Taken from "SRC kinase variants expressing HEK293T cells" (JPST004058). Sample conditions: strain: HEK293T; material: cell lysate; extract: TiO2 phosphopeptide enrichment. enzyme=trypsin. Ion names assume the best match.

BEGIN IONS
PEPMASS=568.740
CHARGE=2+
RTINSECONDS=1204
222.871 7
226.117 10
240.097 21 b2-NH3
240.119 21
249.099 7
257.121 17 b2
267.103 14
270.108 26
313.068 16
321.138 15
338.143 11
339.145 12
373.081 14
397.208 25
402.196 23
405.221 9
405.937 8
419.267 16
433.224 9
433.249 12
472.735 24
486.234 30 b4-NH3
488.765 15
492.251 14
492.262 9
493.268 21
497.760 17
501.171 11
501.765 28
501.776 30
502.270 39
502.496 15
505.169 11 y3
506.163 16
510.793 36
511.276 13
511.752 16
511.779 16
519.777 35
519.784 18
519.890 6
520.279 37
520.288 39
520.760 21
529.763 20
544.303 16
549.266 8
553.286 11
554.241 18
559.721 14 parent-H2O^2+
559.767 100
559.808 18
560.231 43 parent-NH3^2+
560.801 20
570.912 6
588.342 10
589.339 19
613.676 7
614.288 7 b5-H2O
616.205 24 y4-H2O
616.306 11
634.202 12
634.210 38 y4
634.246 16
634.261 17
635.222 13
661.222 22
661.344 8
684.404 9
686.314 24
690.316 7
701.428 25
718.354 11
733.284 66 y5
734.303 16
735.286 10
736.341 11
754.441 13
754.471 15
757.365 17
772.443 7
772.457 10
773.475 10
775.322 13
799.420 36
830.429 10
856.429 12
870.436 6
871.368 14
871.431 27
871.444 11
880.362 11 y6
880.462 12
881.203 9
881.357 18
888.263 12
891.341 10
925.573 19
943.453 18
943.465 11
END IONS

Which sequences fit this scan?
QQFVEY[Phospho]DK (prob. 99%)

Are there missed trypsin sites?
None.

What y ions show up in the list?
y3, y4, y5 and y6.

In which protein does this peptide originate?
Reticulocalbin-2 (RCN2, Q14257), residues 104 to 111.